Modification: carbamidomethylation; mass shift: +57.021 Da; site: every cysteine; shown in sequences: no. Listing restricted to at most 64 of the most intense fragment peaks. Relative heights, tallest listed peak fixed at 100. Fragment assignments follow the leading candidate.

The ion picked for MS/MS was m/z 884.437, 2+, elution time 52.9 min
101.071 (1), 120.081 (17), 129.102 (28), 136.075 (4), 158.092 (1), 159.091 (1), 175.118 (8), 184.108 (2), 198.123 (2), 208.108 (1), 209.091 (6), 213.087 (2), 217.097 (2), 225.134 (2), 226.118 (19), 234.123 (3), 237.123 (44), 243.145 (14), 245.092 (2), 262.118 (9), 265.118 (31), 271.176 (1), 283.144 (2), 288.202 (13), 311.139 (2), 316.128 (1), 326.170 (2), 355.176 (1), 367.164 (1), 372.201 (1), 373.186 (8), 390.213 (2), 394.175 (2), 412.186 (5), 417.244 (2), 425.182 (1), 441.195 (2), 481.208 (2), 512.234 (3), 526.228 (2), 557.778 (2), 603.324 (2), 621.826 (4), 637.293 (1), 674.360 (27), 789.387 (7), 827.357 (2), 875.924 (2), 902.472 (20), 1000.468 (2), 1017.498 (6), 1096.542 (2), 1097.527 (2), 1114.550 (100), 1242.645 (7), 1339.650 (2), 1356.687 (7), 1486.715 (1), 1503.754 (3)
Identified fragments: 175.118 (y1+), 288.202 (y2+), 417.244 (y3+), 603.324 (y4+), 674.360 (y5+), 789.387 (y6+), 902.472 (y7+), 1017.498 (y8+), 1114.550 (y9+), 557.778 (y9++), 1242.645 (y10+), 621.826 (y10++), 1356.687 (y11+), 1503.754 (y12+), 265.118 (b2+), 412.186 (b3+), 526.228 (b4+), 158.092 (y1-NH3+), 271.176 (y2-NH3+), 1000.468 (y8-NH3+), 1096.542 (y9-H2O+), 1097.527 (y9-NH3+), 1339.650 (y11-NH3+), 394.175 (b3-H2O+), 637.293 (b5-NH3+), 237.123 (a2+), 875.924 (p-NH3++), 213.087 (int. PD), 234.123 (int. FN-CO), 243.145 (int. NK), 262.118 (int. FN), 283.144 (int. YF-CO), 311.139 (int. YF), 316.128 (int. WE), 326.170 (int. PDI), 390.213 (int. FNK), 425.182 (int. YFN), 441.195 (int. PDID), 512.234 (int. PDIDA), 120.081 (immonium F), 136.075 (immonium Y), 159.091 (immonium W)
Call: TYFNKPDIDAWELR (99%)
Modifications: none | Monoisotopic mass: 1766.8628 Da | Explained intensity: 82% | Source protein: Cytochrome c oxidase subunit 5A, mitochondrial (COX5A, P20674) | Protein positions: 58-71 | Species: Homo sapiens | Order not fixed by the main ion series: T1-Y2

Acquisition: Derived from Homo sapiens. Sample details: clinical group: histologically normal; time: adult; material: liver; extract: basic reversed-phase peptide fractionation; method: basic reversed-phase fractionation, LTQ Orbitrap Velos; fraction: 13. Fragmentation used: HCD.